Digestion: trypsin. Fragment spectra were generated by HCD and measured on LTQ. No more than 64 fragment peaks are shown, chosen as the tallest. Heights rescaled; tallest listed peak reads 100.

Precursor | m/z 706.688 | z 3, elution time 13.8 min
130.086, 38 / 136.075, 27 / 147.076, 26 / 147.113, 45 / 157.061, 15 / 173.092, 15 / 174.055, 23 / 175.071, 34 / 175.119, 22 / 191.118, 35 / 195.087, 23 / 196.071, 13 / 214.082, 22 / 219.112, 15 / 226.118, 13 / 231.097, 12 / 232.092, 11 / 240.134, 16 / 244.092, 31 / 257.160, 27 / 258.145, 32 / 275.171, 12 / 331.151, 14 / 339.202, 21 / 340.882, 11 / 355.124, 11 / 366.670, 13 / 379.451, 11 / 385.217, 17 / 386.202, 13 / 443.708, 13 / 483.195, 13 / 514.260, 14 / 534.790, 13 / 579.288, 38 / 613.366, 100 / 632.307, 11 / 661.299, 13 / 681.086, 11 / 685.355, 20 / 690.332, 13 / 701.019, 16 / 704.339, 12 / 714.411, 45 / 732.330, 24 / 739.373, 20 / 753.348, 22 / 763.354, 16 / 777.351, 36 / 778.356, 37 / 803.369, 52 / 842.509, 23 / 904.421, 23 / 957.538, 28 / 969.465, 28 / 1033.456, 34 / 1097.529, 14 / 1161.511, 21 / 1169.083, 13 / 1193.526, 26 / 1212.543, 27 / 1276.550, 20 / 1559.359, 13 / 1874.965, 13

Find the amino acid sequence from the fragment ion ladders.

A neutral mass of 2117.042 Da follows from the precursor at m/z 706.688 with charge 3+.

y ions in order from the C-terminus, measured from water plus a proton (19.018):
y1 147.113: +128.095 = K
y2 275.171: +128.058 = Q
y 613.366: +338.195 = an unresolved gap
y 714.411: +101.045 = T
y 842.509: +128.098 = K
y 957.538: +115.029 = D
From the end of the y ladder to the whole peptide (MH+): 1160.51 = an unresolved gap

Series: b; read from: N-terminus; start: a proton (1.007):
b 385.217: +384.210 = an unresolved gap
b 514.260: +129.043 = possibly E
b 661.299: +147.039 = M(+15.99)
b 732.330: +71.031 = A
b 803.369: +71.039 = A
b 904.421: +101.052 = T
b 1033.456: +129.035 = E
b 1161.511: +128.055 = Q
b 1276.550: +115.039 = D

The steps fix [384.210][129.043]M(ox)AATEQDKT[338.195]QK, where a mass stands for residues that they leave open.

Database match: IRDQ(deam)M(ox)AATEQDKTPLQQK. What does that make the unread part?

384.210 = IRD (calculated 384.212)
129.043 = Q(deam) (calculated 129.043)
338.195 = PLQ (calculated 338.195)
Peptide mass: 2117.042 Da (calculated).

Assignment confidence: fairly high
Peak annotations: y1-NH3 = 130.086 | y1 = 147.113 | internal AT = 173.092 | internal TE = 231.097 | internal QD = 244.092 | y2-H2O = 257.160 | y2-NH3 = 258.145 | y2 = 275.171 | b5++ = 331.151 | internal PLQ = 339.202 | b6++ = 366.670 | b3 = 385.217 | y3-NH3 = 386.202 | b8-H2O++ = 443.708 | b4 = 514.260 | y9-NH3++ = 534.790 | y5 = 613.366 | b5 = 661.299 | y12-NH3++ = 685.355 | precursor-NH3+++ = 701.019 | a6 = 704.339 | y6 = 714.411 | b6 = 732.330 | b7-CH4SO = 739.373 | b13++ = 753.348 | b7 = 803.369 | y7 = 842.509 | b8 = 904.421 | y8 = 957.538 | b9-CH4SO = 969.465 | b9 = 1033.456 | b10 = 1161.511 | b11-CH4SO = 1212.543 | b11 = 1276.550